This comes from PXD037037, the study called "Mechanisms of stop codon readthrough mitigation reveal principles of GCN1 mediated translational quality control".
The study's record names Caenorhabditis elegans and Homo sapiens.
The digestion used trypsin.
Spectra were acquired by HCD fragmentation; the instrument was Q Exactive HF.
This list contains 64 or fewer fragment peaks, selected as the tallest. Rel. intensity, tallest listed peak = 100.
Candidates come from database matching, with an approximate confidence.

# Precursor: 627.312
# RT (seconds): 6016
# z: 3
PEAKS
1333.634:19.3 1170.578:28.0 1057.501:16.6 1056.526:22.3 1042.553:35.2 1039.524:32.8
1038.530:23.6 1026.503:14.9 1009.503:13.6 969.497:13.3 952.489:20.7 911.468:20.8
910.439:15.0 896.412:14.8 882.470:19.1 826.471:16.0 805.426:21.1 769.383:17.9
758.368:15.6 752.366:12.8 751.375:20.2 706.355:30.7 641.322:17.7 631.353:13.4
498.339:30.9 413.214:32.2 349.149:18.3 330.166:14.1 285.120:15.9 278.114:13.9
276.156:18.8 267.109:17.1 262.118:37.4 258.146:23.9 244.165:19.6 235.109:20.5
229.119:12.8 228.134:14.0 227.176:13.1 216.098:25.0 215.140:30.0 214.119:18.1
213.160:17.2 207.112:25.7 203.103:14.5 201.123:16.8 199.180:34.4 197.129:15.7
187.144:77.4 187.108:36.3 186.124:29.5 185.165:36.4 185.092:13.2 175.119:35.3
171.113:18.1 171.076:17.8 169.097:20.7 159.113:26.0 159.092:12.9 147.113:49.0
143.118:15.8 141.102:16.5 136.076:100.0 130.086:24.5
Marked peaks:
147.113	y1 +K
276.156	y2 +E
413.214	y3 +H
207.112	y3²⁺
641.322	y5 +DI
769.383	y6 +Q
882.470	y7 +L
969.497	y8 +S
1056.526	y9 +S
1170.578	y10 +N
1333.634	y11 +Y
187.108	b2 +VS
130.086	y1-NH3
258.146	y2-H2O
751.375	y6-H2O
752.366	y6-NH3
952.489	y8-NH3
1038.530	y9-H2O
1039.524	y9-NH3
169.097	b2-H2O
159.113	a2
186.124	int NV-CO
201.123	int SL
214.119	int NV
229.119	int DI
235.109	int SF
262.118	int FN
267.109	int HE
278.114	int YN
349.149	int SFN
136.076	imm. Y
Possible identities:
1) VSFNVYNSSLQDIHEK	very high, 99%
Mods: none
Elemental formula: C83H126N22O28
Theoretical neutral mass: 1878.9112 Da
Intensity explained: 52%
Bonds covered: 11 of 15
Species: Caenorhabditis elegans
Neutral mass: 1878.914 Da
Order not shown by the fragments: V1-S2, F3-V5, D12-I13